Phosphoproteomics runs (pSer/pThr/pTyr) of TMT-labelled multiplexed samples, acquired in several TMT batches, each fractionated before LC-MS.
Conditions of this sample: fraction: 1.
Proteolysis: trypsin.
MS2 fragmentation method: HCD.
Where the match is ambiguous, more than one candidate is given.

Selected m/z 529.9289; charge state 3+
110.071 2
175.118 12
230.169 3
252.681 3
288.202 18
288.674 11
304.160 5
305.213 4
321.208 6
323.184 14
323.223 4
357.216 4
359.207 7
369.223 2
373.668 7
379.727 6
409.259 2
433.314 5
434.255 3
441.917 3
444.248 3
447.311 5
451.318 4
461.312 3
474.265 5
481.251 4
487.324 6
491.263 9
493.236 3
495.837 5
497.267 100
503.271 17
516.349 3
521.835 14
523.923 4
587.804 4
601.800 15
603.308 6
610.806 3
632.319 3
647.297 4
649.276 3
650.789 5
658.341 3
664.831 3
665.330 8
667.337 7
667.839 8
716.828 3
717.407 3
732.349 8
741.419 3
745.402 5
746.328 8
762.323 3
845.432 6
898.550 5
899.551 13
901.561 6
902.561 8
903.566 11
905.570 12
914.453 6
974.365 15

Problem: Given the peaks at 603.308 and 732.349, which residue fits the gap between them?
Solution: A residue mass of 129.043, that of glutamate (E), matches the observed gap of 129.041.

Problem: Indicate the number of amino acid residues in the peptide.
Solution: Number of residues: 10.

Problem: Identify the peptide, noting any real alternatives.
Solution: (tmtpro)-RDS(ph)LEEGELR
Match confidence: 0.99
Runners-up: none in contention

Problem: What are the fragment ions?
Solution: 497.27 is precursor-H3PO4(3+), 288.20 is y2, 601.80 is b8-H3PO4(2+), 323.18 is b3-H3PO4(2+), 175.12 is y1, 288.67 is b2(2+), 732.35 is y6, 603.31 is y5, 914.45 is y8-H3PO4, 379.73 is b4-H3PO4(2+), 845.43 is y7, 474.27 is y4, 650.79 is b8(2+), 305.21 is intact tag, 523.92 is precursor-H2O(3+), 461.31 is b1, 658.34 is b9-H3PO4(2+), 493.24 is b5(2+), 444.25 is b5-H3PO4(2+)

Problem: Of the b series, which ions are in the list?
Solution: b1, b2, b5 and b8.

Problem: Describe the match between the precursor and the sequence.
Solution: Calculation gives m/z 529.9281, hence an error of +1.4 ppm.